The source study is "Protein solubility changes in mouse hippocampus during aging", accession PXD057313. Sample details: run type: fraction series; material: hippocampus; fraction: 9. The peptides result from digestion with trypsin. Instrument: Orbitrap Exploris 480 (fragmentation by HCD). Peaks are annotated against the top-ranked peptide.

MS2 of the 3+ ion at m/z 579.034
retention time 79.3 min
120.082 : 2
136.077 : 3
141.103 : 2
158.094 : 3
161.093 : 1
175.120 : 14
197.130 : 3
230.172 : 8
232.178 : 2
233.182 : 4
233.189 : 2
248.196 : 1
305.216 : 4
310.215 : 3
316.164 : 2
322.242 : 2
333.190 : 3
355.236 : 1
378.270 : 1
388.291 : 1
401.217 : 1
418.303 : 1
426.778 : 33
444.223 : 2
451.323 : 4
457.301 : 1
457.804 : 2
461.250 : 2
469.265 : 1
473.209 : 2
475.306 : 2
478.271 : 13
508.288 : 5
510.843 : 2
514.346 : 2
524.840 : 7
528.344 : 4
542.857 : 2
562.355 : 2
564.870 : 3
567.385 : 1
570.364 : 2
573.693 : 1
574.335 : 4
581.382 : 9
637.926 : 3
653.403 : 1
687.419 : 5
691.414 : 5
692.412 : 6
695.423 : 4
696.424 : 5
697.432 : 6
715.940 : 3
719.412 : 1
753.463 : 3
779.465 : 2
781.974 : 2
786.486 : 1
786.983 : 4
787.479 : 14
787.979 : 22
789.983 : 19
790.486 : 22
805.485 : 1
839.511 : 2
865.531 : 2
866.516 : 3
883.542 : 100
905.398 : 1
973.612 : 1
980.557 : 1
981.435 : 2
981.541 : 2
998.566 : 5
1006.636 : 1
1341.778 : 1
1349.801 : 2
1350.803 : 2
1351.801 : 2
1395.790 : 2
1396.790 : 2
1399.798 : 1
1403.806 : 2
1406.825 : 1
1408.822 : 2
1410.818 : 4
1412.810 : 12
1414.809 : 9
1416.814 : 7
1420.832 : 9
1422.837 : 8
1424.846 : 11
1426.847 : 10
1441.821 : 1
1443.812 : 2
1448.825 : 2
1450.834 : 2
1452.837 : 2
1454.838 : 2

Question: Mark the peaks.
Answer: 158.094: y1-NH3, 175.120: y1, 305.216: tag ion, 310.215: internal PVL, 316.164: y3-NH3, 333.190: y3, 355.236: internal LLQ, 426.778: b2++, 444.223: y4-NH3, 461.250: y4, 475.306: b3++, 524.840: b4++, 574.335: y5, 581.382: b5++, 637.926: b6++, 687.419: y6, 786.486: y7, 865.531: y8-H2O, 866.516: y8-NH3, 883.542: y8, 980.557: y9-H2O, 981.541: y9-NH3, 998.566: y9

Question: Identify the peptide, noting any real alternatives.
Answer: [TMTpro]-K[TMTpro]DPVLLQGTR (prob. 0.99)